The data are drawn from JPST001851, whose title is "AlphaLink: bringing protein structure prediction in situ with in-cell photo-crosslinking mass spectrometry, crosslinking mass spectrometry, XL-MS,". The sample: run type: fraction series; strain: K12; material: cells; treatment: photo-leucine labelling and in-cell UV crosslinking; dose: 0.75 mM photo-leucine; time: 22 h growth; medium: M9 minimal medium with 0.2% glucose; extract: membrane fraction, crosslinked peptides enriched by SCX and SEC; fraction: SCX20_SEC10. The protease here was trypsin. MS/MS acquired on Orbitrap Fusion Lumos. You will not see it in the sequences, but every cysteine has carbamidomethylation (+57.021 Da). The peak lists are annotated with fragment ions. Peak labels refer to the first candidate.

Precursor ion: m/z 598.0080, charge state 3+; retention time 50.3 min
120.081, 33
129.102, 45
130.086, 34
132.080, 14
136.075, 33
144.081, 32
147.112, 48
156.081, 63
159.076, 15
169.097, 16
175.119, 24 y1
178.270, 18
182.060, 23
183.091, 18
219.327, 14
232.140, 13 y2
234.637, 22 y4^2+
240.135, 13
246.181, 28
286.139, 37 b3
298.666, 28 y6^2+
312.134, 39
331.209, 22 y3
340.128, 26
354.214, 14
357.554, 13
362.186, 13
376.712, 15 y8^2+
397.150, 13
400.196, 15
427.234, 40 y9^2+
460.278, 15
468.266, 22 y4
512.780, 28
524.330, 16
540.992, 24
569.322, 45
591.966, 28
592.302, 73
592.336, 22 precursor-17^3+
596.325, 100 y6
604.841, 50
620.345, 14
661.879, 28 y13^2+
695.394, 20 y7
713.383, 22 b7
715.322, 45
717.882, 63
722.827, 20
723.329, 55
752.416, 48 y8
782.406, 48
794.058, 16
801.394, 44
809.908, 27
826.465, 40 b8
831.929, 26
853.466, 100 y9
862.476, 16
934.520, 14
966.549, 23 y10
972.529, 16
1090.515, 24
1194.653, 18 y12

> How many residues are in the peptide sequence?
Its length is 18 residues.

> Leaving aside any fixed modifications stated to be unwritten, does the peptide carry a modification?
No modifications to list.

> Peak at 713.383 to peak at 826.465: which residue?
A residue mass of 113.084, that of leucine or isoleucine (L/I), matches the observed gap of 113.082.

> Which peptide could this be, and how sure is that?
GDLLAKDIITGVGAHVGR
Conf.: very high